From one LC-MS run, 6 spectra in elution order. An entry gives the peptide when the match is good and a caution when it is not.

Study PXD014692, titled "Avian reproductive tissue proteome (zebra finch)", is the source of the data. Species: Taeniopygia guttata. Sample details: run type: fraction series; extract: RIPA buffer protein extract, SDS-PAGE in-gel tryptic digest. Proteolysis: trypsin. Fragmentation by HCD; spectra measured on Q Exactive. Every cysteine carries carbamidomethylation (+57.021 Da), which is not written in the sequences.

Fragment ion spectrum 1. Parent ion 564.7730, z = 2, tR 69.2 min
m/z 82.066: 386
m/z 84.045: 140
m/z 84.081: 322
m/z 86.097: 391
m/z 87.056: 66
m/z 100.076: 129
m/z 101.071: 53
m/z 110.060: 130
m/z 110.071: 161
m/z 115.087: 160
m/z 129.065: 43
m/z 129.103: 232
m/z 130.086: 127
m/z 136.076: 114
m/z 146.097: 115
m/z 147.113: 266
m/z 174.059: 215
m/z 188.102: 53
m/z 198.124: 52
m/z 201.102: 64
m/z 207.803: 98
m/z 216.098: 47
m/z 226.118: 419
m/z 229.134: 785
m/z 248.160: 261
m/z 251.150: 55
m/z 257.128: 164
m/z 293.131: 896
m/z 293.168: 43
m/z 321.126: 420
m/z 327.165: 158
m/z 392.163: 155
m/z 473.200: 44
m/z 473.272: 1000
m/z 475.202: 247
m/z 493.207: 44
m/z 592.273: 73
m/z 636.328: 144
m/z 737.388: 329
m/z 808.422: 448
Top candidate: [Acetyl]-MFATYPQTK
Probability correct: 0.90
Runners-up: none
Identified fragments:
- 147.11: y1
- 248.16: y2
- 473.27: y4
- 636.33: y5
- 737.39: y6
- 808.42: y7
- 174.06: b1
- 321.13: b2
- 392.16: b3
- 493.21: b4
- 129.10: y1-H2O
- 130.09: y1-NH3
- 475.20: b4-H2O
- 293.13: a2
- 198.12: internal PQ-CO
- 226.12: internal PQ
- 327.17: internal PQT
- 84.05: imm. Q-NH3
- 84.08: imm. K-NH3
- 101.07: imm. Q
- 136.08: imm. Y

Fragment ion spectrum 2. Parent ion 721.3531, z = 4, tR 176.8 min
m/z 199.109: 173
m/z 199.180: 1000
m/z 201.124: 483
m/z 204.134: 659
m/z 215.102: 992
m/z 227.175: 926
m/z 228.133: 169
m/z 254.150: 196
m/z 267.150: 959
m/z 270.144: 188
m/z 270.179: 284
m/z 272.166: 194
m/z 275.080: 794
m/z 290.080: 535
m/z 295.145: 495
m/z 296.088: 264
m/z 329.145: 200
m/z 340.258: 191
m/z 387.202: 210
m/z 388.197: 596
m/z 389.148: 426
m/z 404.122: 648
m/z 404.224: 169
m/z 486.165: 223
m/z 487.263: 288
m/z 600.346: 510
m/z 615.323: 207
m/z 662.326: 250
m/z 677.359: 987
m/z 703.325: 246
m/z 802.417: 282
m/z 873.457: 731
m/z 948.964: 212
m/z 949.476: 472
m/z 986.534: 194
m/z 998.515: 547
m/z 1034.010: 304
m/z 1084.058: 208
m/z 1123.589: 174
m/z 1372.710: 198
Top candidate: DVNCEVVAVSVDSHFTHLAW[Oxidation]INTPR
Probability correct: 0.40
Runners-up: none
Identified fragments:
- 487.26: y4
- 600.35: y5
- 802.42: y6
- 873.46: y7
- 986.53: y8
- 1123.59: y9
- 948.96: y16++
- 998.52: y17++
- 1034.01: y18++
- 215.10: b2
- 329.15: b3
- 677.36: y11-H2O++
- 270.18: internal VVA
- 387.20: internal LAW[Oxidation]
- 389.15: internal CEV
- 404.12: internal NCE

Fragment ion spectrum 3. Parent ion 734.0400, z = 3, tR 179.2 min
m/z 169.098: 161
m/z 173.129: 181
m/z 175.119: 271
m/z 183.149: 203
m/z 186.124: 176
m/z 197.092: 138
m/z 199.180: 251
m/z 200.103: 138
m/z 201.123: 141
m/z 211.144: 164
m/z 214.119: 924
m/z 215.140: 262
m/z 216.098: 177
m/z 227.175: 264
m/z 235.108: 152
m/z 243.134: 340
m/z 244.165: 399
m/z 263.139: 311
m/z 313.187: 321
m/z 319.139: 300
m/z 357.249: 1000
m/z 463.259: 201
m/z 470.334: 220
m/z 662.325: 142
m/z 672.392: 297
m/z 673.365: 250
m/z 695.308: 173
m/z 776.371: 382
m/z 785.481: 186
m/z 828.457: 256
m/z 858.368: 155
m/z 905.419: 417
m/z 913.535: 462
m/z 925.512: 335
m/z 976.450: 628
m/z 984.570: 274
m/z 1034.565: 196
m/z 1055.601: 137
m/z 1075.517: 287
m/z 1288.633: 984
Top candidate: IEYAM[Oxidation]AYSQAAAGALSDIPLK with an M+1 precursor
Probability correct: 0.98
Runners-up: none
Identified fragments:
- 357.25: y3
- 470.33: y4
- 672.39: y6
- 785.48: y7
- 913.54: y9
- 984.57: y10
- 1055.60: y11
- 243.13: b2
- 695.31: b6
- 858.37: b7
- 215.14: a2
- 200.10: internal AAG
- 214.12: internal AAA
- 313.19: internal AGAL

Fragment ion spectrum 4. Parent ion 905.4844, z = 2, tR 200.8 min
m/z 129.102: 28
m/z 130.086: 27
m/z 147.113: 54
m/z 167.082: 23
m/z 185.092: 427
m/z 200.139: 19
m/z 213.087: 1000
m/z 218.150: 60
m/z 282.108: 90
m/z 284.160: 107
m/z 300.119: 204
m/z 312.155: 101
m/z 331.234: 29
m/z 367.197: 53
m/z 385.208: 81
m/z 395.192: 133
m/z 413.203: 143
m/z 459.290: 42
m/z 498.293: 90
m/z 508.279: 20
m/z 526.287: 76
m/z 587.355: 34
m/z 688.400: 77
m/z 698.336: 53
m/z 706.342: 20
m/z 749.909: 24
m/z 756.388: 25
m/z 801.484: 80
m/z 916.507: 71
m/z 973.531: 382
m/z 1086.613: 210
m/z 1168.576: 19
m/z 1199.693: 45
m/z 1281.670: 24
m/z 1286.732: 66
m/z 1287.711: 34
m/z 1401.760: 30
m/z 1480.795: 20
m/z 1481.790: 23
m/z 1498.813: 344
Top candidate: [Delta:H(2)C(2)]-DAVPDSLLGDLTQQLAK
Probability correct: 0.80
Runners-up: none
Identified fragments:
- 147.11: y1
- 218.15: y2
- 331.23: y3
- 459.29: y4
- 587.36: y5
- 688.40: y6
- 801.48: y7
- 916.51: y8
- 973.53: y9
- 1086.61: y10
- 1199.69: y11
- 1286.73: y12
- 1401.76: y13
- 1498.81: y14
- 749.91: y14++
- 213.09: b2
- 312.16: b3
- 129.10: y1-H2O
- 130.09: y1-NH3
- 200.14: y2-H2O
- 1480.80: y14-H2O
- 1481.79: y14-NH3
- 706.34: b7-H2O
- 185.09: a2
- 284.16: a3
- 282.11: internal PDS-H2O
- 300.12: internal PDS
- 413.20: internal PDSL
- 526.29: internal PDSLL

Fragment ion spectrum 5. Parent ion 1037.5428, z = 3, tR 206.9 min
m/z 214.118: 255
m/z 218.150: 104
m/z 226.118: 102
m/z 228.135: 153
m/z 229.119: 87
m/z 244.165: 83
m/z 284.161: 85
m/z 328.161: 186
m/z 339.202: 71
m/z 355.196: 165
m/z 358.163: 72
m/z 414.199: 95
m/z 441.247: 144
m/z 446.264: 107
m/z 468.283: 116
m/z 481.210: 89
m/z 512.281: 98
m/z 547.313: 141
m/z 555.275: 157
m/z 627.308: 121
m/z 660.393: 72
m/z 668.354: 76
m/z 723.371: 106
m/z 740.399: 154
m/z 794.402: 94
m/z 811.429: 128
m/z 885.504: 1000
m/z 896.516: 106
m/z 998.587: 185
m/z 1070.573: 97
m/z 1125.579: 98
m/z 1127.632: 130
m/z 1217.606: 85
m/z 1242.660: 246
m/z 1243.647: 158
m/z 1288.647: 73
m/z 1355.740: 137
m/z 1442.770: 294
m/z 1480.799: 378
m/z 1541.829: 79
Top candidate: NVNLADIASQVEGQQVSLDELPQLTDIAK with an M+2 precursor
Probability correct: 0.98
Runners-up: none
Identified fragments:
- 218.15: y2
- 446.26: y4
- 547.31: y5
- 660.39: y6
- 885.50: y8
- 998.59: y9
- 1127.63: y10
- 1242.66: y11
- 1355.74: y12
- 1442.77: y13
- 1541.83: y14
- 214.12: b2
- 328.16: b3
- 441.25: b4
- 512.28: b5
- 627.31: b6
- 740.40: b7
- 811.43: b8
- 1125.58: b11
- 723.37: b7-NH3
- 794.40: b8-NH3
- 226.12: internal PQ
- 228.14: internal NL
- 229.12: internal DI
- 339.20: internal LPQ
- 358.16: internal LDE
- 414.20: internal NLAD
- 555.28: internal PQLTD

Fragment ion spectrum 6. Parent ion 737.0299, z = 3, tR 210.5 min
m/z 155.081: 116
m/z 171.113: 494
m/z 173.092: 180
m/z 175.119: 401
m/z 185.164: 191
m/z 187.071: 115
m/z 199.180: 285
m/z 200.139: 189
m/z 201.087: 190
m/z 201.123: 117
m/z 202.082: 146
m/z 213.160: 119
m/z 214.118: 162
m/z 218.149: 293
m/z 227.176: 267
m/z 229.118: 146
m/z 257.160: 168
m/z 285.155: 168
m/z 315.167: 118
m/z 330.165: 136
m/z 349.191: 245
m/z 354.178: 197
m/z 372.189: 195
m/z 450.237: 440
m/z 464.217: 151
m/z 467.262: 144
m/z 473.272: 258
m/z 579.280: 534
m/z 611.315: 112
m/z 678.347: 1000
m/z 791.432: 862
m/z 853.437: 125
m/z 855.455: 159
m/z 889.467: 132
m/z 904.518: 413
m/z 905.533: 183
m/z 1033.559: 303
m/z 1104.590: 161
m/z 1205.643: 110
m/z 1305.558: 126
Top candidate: AVNSLGEATCTAELLVETMAK with an M+1 precursor
Probability correct: 0.99
Runners-up: none
Identified fragments:
- 218.15: y2
- 349.19: y3
- 450.24: y4
- 579.28: y5
- 678.35: y6
- 791.43: y7
- 904.52: y8
- 1033.56: y9
- 1104.59: y10
- 1205.64: y11
- 171.11: b2
- 285.16: b3
- 372.19: b4
- 200.14: y2-H2O
- 201.12: y2-NH3
- 354.18: b4-H2O
- 467.26: b5-H2O
- 257.16: a3
- 155.08: internal AT-H2O
- 173.09: internal AT
- 185.16: internal LV-CO
- 187.07: internal GE
- 199.18: internal LL-CO
- 201.09: internal EA
- 202.08: internal NS
- 213.16: internal LV
- 214.12: internal VN
- 227.18: internal LL
- 229.12: internal VE
- 315.17: internal NSL
- 330.17: internal VET